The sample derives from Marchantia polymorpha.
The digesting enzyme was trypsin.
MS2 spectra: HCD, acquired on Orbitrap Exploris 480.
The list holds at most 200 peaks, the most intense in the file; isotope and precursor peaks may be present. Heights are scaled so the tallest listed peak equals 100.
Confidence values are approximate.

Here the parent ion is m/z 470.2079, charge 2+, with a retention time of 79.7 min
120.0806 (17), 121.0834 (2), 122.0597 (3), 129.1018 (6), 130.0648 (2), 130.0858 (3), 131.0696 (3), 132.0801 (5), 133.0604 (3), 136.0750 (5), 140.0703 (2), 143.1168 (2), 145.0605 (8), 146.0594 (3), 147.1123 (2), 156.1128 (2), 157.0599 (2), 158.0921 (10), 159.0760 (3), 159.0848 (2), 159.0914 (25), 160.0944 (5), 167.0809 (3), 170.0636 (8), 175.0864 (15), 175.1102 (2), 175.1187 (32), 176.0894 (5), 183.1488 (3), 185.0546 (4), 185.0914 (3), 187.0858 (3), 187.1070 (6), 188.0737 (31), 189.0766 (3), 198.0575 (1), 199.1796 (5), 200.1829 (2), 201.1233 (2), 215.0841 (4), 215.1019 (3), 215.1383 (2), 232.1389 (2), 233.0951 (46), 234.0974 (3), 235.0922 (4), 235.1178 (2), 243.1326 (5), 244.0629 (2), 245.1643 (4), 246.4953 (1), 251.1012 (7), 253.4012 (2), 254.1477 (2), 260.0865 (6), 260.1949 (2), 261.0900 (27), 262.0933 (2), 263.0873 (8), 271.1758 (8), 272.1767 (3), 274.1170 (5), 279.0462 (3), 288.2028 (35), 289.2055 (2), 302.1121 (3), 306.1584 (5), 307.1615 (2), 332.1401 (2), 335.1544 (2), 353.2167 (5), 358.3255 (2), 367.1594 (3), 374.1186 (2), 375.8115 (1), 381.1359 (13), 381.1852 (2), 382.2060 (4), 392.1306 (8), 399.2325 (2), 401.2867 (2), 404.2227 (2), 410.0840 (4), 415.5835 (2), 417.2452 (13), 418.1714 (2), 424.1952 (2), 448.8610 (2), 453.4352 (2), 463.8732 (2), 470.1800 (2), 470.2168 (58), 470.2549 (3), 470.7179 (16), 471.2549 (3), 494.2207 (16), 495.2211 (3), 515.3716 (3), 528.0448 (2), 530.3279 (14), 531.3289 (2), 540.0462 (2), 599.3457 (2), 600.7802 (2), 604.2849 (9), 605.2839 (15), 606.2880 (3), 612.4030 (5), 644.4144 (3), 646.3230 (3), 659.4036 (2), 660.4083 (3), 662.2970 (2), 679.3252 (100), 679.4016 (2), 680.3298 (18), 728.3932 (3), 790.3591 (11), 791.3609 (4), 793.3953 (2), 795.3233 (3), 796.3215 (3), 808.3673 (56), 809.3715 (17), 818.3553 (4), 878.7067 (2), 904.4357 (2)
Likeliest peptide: MEC[+45.9877]LELR
Confidence: 0.99
Modified residues: methylthio (MMTS) blocking on C3
Formula: C37H66N10O12S3
Calculated mass: 938.4024 Da
Error: -1.2 ppm
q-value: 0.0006
Observed mass: 938.401 Da
Order taken from the database: none
Peaks accounted for: y5 (679.3252), y6 (808.3673), a2 (233.0951), y2 (288.2028), y1 (175.1187), b2 (261.0900), y5 13C (680.3298), y6 13C (809.3715), y4 (530.3279), y3 (417.2452), y6-H2O (790.3591), y1-NH3 (158.0921), int(EC[+45.9877]L) (392.1306), y2-NH3 (271.1758), int(C[+45.9877]L) (263.0873), int(LE) (243.1326), y6-H2O 13C (791.3609), int(C[+45.9877]L-CO) (235.0922), b3 (410.0840), y2-NH3 13C (272.1767), a2 13C (234.0974), int(EC[+45.9877]) (279.0462), int(LE-CO) (215.1383), y5-NH3 (662.2970), y3-H2O (399.2325), y4 13C (531.3289), b2 13C (262.0933), y2 13C (289.2055), int(EC[+45.9877]L-H2O) (374.1186)